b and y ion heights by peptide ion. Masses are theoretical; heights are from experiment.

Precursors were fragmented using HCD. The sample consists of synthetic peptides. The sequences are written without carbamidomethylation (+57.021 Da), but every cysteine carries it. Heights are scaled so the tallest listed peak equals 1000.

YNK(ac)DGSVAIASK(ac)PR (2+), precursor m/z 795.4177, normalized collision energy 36
175.119=60 [y_1]
272.172=320 [y_2]
278.114=160 [b_2]
442.277=140 [y_3]
448.219=250 [b_3]
529.309=270 [y_4]
563.246=40 [b_4]
600.346=750 [y_5]
620.267=10 [b_5]
707.299=20 [b_6]
713.430=460 [y_6]
784.468=1000 [y_7]
883.536=410 [y_8]
970.568=210 [y_9]
1027.589=710 [y_10]
1142.616=650 [y_11]
1312.722=180 [y_12]

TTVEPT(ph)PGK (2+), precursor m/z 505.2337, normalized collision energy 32
147.113=130 [y_1]
203.103=690 [b_2]
204.134=60 [y_2]
290.131=50 [y_5²⁺]
301.187=890 [y_3]
431.214=50 [b_4]
482.201=30 [y_4]
579.254=1000 [y_5]
708.296=260 [y_6]
807.365=740 [y_7]
908.412=100 [y_8]

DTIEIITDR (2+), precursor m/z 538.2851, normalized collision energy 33
175.119=160 [y_1]
217.082=220 [b_2]
290.146=40 [y_2]
330.166=90 [b_3]
391.194=220 [y_3]
459.209=140 [b_4]
504.278=520 [y_4]
572.293=20 [b_5]
617.362=710 [y_5]
746.404=1000 [y_6]
859.488=260 [y_7]

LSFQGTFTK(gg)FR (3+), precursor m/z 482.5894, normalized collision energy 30
175.119=170 [y_1]
201.123=280 [b_2]
282.666=20 [y_3²⁺]
322.187=540 [y_2]
333.190=110 [y_4²⁺]
406.724=120 [y_5²⁺]
457.248=30 [y_6²⁺]
485.759=30 [y_7²⁺]
533.272=50 [b_5]
549.788=110 [y_8²⁺]
564.325=690 [y_3]
623.322=70 [y_9²⁺]
634.320=30 [b_6]
636.325=10 [b_10²⁺]
665.373=1000 [y_4]
666.838=70 [y_10²⁺]
812.441=590 [y_5]
913.489=260 [y_6]
970.510=980 [y_7]
1098.569=150 [y_8]

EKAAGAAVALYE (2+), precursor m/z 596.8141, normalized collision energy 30
148.060=280 [y_1]
311.124=1000 [y_2]
329.182=40 [b_3]
349.695=130 [b_8²⁺]
385.214=160 [b_9²⁺]
441.756=50 [b_10²⁺]
528.278=40 [b_6]
599.315=80 [b_7]
698.383=150 [b_8]
769.420=460 [b_9]
882.504=470 [b_10]
1045.568=50 [b_11]

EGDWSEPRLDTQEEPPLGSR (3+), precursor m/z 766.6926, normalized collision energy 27
175.119=74 [y_1]
187.071=37 [b_2]
302.098=111 [b_3]
313.685=593 [y_6²⁺]
319.172=37 [y_3]
488.178=74 [b_4]
529.309=148 [y_5]
626.362=1000 [y_6]
704.252=74 [b_6]
749.386=148 [y_13²⁺]
755.405=185 [y_7]
797.913=815 [y_14²⁺]
836.858=37 [b_14²⁺]
862.434=222 [y_15²⁺]
884.447=259 [y_8]
905.950=704 [y_16²⁺]
998.990=222 [y_17²⁺]
1012.506=74 [y_9]
1056.503=111 [y_18²⁺]
1185.517=74 [b_10]
1286.565=74 [b_11]
1543.666=37 [b_13]
1672.708=74 [b_14]

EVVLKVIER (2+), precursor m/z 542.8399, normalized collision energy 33
175.119=280 [y_1]
229.118=570 [b_2]
304.162=60 [y_2]
322.708=170 [y_5²⁺]
328.187=360 [b_3]
379.250=180 [y_6²⁺]
417.246=250 [y_3]
428.784=370 [y_7²⁺]
441.271=40 [b_4]
478.319=140 [y_8²⁺]
516.314=760 [y_4]
644.409=1000 [y_5]
668.434=50 [b_6]
757.493=860 [y_6]
781.518=10 [b_7]
856.561=540 [y_7]
910.561=30 [b_8]
955.630=10 [y_8]

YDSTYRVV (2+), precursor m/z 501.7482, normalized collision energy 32
118.086=50 [y_1]
217.155=20 [y_2]
279.098=260 [b_2]
366.130=30 [b_3]
373.256=60 [y_3]
536.319=250 [y_4]
637.367=180 [y_5]
724.399=1000 [y_6]
786.342=30 [b_6]
839.426=570 [y_7]
885.410=10 [b_7]